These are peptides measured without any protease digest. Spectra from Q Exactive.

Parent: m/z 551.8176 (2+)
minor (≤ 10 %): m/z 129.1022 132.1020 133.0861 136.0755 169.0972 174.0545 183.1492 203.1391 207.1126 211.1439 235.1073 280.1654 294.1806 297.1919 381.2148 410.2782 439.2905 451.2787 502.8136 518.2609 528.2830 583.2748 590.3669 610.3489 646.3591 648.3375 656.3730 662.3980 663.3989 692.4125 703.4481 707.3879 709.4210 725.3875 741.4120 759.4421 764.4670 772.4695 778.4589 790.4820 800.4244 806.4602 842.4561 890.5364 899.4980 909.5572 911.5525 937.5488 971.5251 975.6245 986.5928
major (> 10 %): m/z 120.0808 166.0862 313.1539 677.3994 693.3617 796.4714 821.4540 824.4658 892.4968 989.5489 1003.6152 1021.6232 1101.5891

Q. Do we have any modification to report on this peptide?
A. No modifications to list.

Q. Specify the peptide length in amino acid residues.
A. It has 10 residues.

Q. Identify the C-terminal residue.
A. F, phenylalanine.

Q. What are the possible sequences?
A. IPAKPPVSFF
Match confidence: 99%
Also possible: n/a

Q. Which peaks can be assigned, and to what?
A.
mz,ion
120.0808,immonium F
166.0862,y1
169.0972,int(PA)
183.1492,a2
207.1126,int(SF-28)
211.1439,b2
235.1073,int(SF)
294.1806,b6-17^2+
297.1919,int(PAK)
313.1539,y2
381.2148,int(PPVS)
410.2782,b4
528.2830,int(PPVSF)
590.3669,int(PAKPPV)
693.3617,y6
703.4481,b7
772.4695,b8-18
790.4820,b8
821.4540,y7
892.4968,y8
909.5572,a9
937.5488,b9
971.5251,y9-18
989.5489,y9